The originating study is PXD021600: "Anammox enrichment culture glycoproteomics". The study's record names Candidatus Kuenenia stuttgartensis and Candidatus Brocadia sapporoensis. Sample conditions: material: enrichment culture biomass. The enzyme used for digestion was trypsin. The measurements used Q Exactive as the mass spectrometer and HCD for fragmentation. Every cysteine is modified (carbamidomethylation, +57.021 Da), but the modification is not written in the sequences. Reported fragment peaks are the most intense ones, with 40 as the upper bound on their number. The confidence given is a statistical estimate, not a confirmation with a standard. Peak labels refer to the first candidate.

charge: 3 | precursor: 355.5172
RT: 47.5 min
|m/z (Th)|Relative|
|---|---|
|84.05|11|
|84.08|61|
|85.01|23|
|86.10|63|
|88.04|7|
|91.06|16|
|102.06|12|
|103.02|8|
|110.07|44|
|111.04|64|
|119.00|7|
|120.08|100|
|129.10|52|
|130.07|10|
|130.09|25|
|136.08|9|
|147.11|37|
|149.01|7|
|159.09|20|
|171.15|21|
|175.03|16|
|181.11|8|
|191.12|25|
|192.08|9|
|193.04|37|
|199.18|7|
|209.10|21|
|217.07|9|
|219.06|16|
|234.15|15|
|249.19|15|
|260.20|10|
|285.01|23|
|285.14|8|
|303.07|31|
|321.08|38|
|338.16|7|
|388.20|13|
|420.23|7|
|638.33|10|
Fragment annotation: 147.11 is y1, 234.15 is y2, 420.23 is y3, 638.33 is y5, 388.20 is y6++, 129.10 is y1-H2O, 130.09 is y1-NH3, 191.12 is a2, 84.08 is immonium K-NH3, 110.07 is immonium H, 120.08 is immonium F, 159.09 is immonium W
Assignment: AFAHFAWSK
Confidence: 0.99
Theoretical neutral mass: 1063.5240 Da; Share of listed intensity explained: 44%; Bond coverage: 5 of 8; Observed mass: 1063.530 Da; Order not fixed by the main ion series: A1-A3, F5-A6